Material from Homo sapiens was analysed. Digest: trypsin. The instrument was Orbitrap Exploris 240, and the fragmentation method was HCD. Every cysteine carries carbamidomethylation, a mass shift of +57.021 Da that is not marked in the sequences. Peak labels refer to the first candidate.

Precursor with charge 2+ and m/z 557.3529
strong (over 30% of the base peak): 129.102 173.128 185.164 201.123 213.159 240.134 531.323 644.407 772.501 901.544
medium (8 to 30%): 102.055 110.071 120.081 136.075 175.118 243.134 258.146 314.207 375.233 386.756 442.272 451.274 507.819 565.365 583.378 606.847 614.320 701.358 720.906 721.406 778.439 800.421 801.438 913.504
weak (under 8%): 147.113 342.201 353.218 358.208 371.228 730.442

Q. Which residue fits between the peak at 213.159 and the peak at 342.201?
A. Gap 129.042: glutamate (E), residue mass 129.043.

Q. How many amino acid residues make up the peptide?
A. A total of 10 residues.

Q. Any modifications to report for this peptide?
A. No reportable modification.

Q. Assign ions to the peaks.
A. 102.055 = Imm-E, 173.128 = internal VT-CO, 175.118 = y1, 185.164 = a2, 201.123 = internal VT, 213.159 = b2, 240.134 = internal EK-H2O, 243.134 = internal LE, 258.146 = internal EK, 314.207 = a3, 342.201 = b3, 353.218 = internal LEK-H2O, 358.208 = y3-NH3, 371.228 = internal LEK, 375.233 = y3, 386.756 = y7²⁺, 442.272 = y8-H2O²⁺, 451.274 = y8²⁺, 507.819 = y9²⁺, 531.323 = y5, 565.365 = b5-H2O, 583.378 = b5, 644.407 = y6, 772.501 = y7, 901.544 = y8

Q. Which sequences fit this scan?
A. VLEKLGVTVR - very strong, 99%

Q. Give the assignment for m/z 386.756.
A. That peak, m/z 386.756, is y7²⁺: the last 7 residues (KLGVTVR), charge 2+.